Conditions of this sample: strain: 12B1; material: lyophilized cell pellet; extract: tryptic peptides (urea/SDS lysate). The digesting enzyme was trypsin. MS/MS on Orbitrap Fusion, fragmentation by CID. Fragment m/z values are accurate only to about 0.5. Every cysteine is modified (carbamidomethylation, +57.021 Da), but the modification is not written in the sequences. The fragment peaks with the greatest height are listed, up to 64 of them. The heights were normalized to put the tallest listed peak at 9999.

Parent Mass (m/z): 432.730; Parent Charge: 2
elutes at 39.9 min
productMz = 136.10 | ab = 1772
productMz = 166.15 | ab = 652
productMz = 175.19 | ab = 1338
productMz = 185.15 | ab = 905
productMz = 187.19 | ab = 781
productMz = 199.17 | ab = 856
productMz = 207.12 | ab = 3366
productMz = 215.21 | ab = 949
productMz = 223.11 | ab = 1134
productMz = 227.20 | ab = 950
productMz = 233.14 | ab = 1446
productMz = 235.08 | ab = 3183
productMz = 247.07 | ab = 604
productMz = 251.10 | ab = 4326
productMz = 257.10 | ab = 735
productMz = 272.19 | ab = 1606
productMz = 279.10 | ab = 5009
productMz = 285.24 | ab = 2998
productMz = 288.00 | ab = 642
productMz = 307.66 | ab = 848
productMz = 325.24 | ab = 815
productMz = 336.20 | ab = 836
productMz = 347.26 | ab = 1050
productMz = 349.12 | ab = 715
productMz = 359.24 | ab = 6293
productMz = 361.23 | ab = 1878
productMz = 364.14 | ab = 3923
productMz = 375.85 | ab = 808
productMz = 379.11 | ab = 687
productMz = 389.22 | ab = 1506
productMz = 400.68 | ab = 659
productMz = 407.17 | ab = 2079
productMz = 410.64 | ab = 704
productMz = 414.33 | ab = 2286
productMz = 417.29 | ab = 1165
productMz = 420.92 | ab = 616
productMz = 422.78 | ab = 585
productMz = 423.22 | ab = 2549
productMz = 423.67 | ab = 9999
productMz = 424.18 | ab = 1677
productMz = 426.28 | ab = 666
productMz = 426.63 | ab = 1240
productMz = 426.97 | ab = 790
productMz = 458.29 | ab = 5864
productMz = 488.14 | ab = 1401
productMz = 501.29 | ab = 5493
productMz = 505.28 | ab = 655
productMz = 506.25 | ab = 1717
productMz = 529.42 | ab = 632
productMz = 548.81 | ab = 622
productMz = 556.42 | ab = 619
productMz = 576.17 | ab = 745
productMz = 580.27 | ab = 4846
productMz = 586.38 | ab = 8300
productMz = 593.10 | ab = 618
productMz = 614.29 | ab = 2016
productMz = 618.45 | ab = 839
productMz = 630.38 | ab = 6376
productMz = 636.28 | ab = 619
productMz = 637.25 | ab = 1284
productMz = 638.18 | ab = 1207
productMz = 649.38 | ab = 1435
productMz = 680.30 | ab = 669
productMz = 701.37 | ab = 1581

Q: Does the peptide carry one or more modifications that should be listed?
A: No, there is none to report.

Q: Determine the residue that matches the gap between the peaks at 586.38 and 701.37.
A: Measured gap 114.99 versus residue mass 115.03: a match to aspartate (D).

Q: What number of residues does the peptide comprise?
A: The peptide is 8 residues long.

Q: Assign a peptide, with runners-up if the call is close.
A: YDGAVALR
Chance of being right: 99%

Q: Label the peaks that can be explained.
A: 175.19 [y1], 251.10 [a2], 279.10 [b2], 336.20 [b3], 359.24 [y3], 379.11 [a4], 389.22 [b4-18], 407.17 [b4], 423.67 [precursor-18^2], 458.29 [y4], 488.14 [b5-18], 506.25 [b5], 529.42 [y5], 586.38 [y6], 701.37 [y7]

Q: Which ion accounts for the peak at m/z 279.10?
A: You are looking at b2 at m/z 279.10, which corresponds to the first 2 residues (YD), charge 1+.

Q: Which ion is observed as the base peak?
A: The annotation at m/z 423.67 is precursor-18^2, which stands for the whole peptide after loss of water.

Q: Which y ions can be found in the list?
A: y1, y3, y4, y5, y6 and y7.